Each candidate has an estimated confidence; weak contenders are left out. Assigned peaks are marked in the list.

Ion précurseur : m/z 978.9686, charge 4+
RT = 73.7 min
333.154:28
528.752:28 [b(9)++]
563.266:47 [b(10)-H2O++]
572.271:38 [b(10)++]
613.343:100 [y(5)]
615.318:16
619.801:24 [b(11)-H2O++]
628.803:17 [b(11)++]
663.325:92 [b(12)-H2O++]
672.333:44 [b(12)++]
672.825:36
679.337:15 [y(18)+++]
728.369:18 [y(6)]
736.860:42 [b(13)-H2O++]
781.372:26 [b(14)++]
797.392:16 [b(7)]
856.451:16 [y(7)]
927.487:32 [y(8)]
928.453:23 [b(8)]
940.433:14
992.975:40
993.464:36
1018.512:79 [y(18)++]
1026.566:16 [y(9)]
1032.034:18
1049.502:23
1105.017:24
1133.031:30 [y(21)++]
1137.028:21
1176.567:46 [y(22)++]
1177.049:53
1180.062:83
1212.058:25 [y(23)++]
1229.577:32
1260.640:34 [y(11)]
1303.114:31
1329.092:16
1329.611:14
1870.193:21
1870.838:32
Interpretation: [Gln->pyro-Glu]-QIIANHHMQSISFASGGDPDTAEYVAYVAKDPVNQR
Confidence: 90%
PTMs: cyclisation to pyroglutamate on the N-terminus
Formula: C171H258N48O56S
Precursor mass error: -2.1 ppm
Share of listed intensity explained: 60%
Measured neutral mass: 3911.845 Da

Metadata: Sample: Homo sapiens. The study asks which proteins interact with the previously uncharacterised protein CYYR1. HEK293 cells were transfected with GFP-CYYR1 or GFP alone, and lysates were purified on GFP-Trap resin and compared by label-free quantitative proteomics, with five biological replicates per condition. Experimental condition: strain: HEK293; material: cell lysate; extract: GFP-Trap affinity pull-down. The sample was digested using trypsin. Instrument: Q Exactive HF-X (fragmentation by HCD).